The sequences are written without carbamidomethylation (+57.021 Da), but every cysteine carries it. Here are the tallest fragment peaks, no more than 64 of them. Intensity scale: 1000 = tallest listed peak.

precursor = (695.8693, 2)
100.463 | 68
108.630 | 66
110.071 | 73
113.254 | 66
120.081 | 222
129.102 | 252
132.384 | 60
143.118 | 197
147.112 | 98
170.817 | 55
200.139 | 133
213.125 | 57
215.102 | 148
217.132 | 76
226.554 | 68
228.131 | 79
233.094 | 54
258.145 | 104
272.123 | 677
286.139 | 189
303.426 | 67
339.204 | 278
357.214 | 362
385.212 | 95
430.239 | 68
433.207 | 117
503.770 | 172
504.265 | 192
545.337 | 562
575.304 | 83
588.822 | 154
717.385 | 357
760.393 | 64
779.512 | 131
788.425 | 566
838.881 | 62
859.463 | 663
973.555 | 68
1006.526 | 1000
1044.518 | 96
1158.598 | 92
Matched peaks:
* 147.11 = y1 +K
* 545.34 = y4 +IRE
* 717.39 = y6 +GD
* 788.43 = y7 +A
* 859.46 = y8 +A
* 430.24 = y8²⁺
* 1006.53 = y9 +F
* 503.77 = y9²⁺
* 588.82 = y11²⁺ +GI
* 215.10 = b2 +VD
* 272.12 = b3 +G
* 385.21 = b4 +I
* 129.10 = y1-H2O
* 258.15 = y2-H2O
* 357.21 = a4
* 286.14 = int DGI
* 433.21 = int DGIF
* 120.08 = imm F
Possible peptides:
* VDGIFAAGDIREK: very strong, 99%
Formula: C61H99N17O20 | Calculated monoisotopic mass: 1389.7252 Da | Mass error: -0.8 ppm | Source protein: Thioredoxin reductase (BATR1942_15300, A0ABM5M1P7) | Measured neutral mass: 1389.724 Da

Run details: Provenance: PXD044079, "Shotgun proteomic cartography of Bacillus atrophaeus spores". Organism of origin: Bacillus atrophaeus ATCC 9372. Experimental condition: strain: ATCC 9372; material: spores; extract: SDS-PAGE single band, trypsin digest. Enzyme: trypsin. The mass spectrometer used for acquisition was Q Exactive HF.